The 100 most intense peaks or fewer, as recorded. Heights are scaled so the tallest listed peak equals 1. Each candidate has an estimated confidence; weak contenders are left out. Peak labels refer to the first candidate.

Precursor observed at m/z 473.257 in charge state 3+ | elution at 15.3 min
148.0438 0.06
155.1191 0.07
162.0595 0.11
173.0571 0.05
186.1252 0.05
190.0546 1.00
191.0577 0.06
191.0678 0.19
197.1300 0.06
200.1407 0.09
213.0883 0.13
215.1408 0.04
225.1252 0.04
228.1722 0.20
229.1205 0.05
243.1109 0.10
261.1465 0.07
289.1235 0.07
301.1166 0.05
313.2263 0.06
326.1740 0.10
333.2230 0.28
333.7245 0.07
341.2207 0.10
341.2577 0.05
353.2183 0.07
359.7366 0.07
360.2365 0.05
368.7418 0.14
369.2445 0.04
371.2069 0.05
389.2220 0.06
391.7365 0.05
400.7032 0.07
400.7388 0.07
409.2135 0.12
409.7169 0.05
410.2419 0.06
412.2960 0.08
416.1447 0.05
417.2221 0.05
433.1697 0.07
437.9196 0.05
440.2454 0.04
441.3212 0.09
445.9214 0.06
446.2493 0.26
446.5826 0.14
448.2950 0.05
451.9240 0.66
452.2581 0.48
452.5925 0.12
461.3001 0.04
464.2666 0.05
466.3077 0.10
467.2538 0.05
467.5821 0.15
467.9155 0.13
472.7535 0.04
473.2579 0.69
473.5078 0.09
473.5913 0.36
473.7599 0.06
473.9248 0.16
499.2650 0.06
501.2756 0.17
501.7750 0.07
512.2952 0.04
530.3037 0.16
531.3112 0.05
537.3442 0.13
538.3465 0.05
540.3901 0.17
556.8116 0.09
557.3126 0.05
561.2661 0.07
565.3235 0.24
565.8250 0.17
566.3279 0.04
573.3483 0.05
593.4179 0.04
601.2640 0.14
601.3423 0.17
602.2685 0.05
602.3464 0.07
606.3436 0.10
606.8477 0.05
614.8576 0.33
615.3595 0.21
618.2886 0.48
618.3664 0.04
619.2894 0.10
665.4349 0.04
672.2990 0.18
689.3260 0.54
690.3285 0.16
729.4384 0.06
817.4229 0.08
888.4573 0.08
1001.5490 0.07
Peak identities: 162.06 [a1], 173.06 [y2-H2O], 186.13 [int(GK)], 190.05 [b1], 191.06 [b1 13C], 191.07 [y2], 200.14 [int(AK)], 225.13 [b2-CH4SO], 228.17 [int(VK)], 243.11 [int(NQ)], 289.12 [b2], 301.12 [y3-H2O], 313.23 [int(KLA)], 341.26 [int(VKL)], 353.22 [b3-CH4SO], 371.21 [int(KNQ)], 389.22 [a3], 391.74 [b7-H2O^2], 400.70 [y8-NH3^2], 400.74 [b7^2], 409.21 [y8^2], 409.72 [y8^2 13C], 410.24 [y12^3], 412.30 [int(VKLA)], 416.14 [y4-NH3], 417.22 [b3], 433.17 [y4], 441.32 [int(KLAK)], 451.92 [precursor-CH4SO^3], 452.26 [precursor-CH4SO^3 13C], 452.59 [precursor-CH4SO^3 13C2], 466.31 [b4-CH4SO], 467.25 [precursor-H2O^3], 467.58 [precursor-NH3^3], 467.92 [precursor-NH3^3 13C], 473.26 [precursor^3], 473.59 [precursor^3 13C], 473.92 [precursor^3 13C2], 501.28 [y10^2], 501.78 [y10^2 13C], 512.30 [b4-H2O], 530.30 [b4], 531.31 [b4 13C], 537.34 [b5-CH4SO], 538.35 [b5-CH4SO 13C], 556.81 [y11-NH3^2], 557.31 [y11-NH3^2 13C], 561.27 [y5], 565.32 [y11^2], 565.83 [y11^2 13C], 566.33 [y11^2 13C2], 573.35 [a5], 601.26 [y6-NH3], 601.34 [b5], 602.27 [y6-NH3 13C], 602.35 [b5 13C], 606.34 [y12-NH3^2], 606.85 [y12-NH3^2 13C], 614.86 [y12^2], 615.36 [y12^2 13C], 618.29 [y6], 619.29 [y6 13C], 665.43 [b6-CH4SO], 672.30 [y7-NH3], 689.33 [y7], 690.33 [y7 13C], 729.44 [b6], 817.42 [y8], 888.46 [y9], 1001.55 [y10]
Suggested sequence: (ac)-M(ox)VKLAKAGKNQGD [almost certain, 99%]
Calculated mass: 1416.7395 Da
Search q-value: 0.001
Source protein: Nucleolin (NCL, P19338)
Protein positions: 1-13
Protein's organism: Homo sapiens
Measured neutral mass: 1416.749 Da
Order not shown by the fragments: N10-Q11, G12-D13

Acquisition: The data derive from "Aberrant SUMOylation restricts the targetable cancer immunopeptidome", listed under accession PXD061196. Source organism: Homo sapiens. Sample conditions: strain: Karpas-1106P; material: cells (cell line); health: primary mediastinal large B-cell lymphoma; extract: HLA class-I bound peptides (W6/32 immunopurification). No protease digestion was performed before the peptides were measured. Recorded with HCD fragmentation (instrument: Q Exactive).